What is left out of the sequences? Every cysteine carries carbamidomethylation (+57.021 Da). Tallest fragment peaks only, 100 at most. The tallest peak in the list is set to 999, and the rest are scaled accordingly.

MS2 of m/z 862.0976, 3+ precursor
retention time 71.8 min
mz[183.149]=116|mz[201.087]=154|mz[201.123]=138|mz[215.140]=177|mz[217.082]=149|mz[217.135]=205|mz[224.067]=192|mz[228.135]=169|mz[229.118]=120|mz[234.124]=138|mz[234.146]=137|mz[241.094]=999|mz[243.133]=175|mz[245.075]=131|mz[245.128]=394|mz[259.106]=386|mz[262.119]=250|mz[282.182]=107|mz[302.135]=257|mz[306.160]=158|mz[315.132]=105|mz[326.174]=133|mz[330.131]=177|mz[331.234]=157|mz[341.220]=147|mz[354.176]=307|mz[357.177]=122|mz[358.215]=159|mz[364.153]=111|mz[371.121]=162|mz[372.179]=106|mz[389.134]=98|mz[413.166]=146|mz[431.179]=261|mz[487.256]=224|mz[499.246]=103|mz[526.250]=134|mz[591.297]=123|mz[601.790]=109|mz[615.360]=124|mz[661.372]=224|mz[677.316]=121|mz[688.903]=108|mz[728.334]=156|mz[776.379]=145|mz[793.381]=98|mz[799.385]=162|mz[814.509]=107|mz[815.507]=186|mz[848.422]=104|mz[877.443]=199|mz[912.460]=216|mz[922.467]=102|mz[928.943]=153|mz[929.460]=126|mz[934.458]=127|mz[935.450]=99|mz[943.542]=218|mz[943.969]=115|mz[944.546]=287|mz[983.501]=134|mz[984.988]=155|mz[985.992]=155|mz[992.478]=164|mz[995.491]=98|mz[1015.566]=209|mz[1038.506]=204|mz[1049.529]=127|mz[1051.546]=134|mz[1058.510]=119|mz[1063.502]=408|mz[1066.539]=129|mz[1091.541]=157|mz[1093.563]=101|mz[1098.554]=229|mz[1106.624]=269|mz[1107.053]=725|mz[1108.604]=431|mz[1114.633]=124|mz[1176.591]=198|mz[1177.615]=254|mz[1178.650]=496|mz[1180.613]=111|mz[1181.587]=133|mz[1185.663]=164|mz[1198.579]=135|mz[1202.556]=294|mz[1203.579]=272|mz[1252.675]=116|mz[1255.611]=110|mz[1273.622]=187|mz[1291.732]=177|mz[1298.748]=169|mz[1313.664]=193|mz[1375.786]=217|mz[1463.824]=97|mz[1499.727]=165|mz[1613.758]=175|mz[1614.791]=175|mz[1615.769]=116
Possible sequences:
* NGSIPFIELNGEHIADTDLIEMR [almost certain, 99%]
Modifications: none
Calculated monoisotopic mass: 2583.2639 Da
Precursor error: +2.7 ppm
Matched intensity: 31%
Bond coverage: 13 of 22
Neutral mass: 2583.271 Da
Residues the ladder does not order: N1-S3, I7-L9, G11-E12, T17-D18, L19-E21, M22-R23
Matched peaks: b3-H2O at 241.094, b3 at 259.106, y2 at 306.160, b4-H2O at 354.176, ELN internal at 357.177, IPF internal at 358.215, PFIE internal at 487.256, y5 at 661.372, y7 at 877.443, y17++ at 984.988, y8 at 992.478, y18-H2O++ at 1049.529, y18++ at 1058.510, y9 at 1063.502, b20-H2O++ at 1066.539, y19-NH3++ at 1098.554, y19++ at 1107.053, y10 at 1176.591, y21-NH3++ at 1198.579, y11 at 1313.664, y13 at 1499.727, y14 at 1613.758
Further peaks fit a co-eluting peptide: TAEELAYEAELAVLAK (2+), giving b3 at 302.135, y3 at 331.234, b4 at 431.179, y8 at 814.509, y9 at 943.542

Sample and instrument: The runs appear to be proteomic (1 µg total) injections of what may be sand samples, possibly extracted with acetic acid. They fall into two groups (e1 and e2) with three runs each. The proteins had been digested by trypsin. MS2 fragmentation method: HCD.